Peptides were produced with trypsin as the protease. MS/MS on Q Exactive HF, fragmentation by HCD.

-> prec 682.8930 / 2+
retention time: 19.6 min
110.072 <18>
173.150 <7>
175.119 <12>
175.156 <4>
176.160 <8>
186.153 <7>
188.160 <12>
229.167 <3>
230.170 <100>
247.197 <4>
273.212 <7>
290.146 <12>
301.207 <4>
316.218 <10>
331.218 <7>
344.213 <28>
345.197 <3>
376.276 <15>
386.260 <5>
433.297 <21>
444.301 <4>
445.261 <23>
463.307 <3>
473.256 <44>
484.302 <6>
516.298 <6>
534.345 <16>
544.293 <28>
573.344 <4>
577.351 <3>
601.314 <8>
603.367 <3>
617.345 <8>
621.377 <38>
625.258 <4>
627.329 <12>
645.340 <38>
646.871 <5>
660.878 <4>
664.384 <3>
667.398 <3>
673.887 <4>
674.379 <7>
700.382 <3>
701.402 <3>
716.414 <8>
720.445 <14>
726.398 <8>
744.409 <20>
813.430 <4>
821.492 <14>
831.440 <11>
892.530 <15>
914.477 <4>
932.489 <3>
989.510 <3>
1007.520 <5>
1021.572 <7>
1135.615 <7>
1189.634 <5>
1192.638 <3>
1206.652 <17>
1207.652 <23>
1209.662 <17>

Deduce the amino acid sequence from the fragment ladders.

The precursor has m/z 682.8930 and charge 2+, which gives a neutral mass of 1363.771 Da.

y fragments, read from the C-terminus, starting with one water and one proton (19.018):
y1 376.276: +357.258 = K(+229.16)
y2 433.297: +57.021 = G
y3 534.345: +101.048 = T
y4 621.377: +87.032 = S
y5 720.445: +99.068 = V
y6 821.492: +101.047 = T
y7 892.530: +71.038 = A
y8 1021.572: +129.042 = E
Intact peptide (MH+) less the final y ion: 343.21 = N with the terminal +229.16

Starting from a proton (1.007), the b series reads from the N-terminus:
b1 344.213: +343.206 = N with the terminal +229.16
b2 473.256: +129.043 = E
b3 544.293: +71.037 = A
b4 645.340: +101.047 = T
b5 744.409: +99.069 = V
b6 831.440: +87.031 = S
b7 932.489: +101.049 = T
b8 989.510: +57.021 = G
Difference between MH+ less water and the last b ion: 357.26 = K(+229.16)

Answer: the peptide is [TMT6plex]-NEATVSTGK[TMT6plex], with calculated mass 1363.771 Da.

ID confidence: 99%
Peaks accounted for:
230.170: tag ion
316.218: a1
344.213: b1
376.276: y1
433.297: y2
445.261: a2
473.256: b2
516.298: a3
534.345: y3
544.293: b3
603.367: y4-18
617.345: a4
621.377: y4
627.329: b4-18
645.340: b4
673.887: p-18^2+
674.379: p-17^2+
716.414: a5
720.445: y5
726.398: b5-18
744.409: b5
813.430: b6-18
821.492: y6
831.440: b6
892.530: y7
914.477: b7-18
932.489: b7
989.510: b8
1021.572: y8
Likely also present: [TMT6plex]-TLEQSNSK[TMT6plex], charge 2, m/z 682.89; its peaks: b2 444.301, y2 463.307, b3 573.344, y3 577.351, y4 664.384, b4 701.402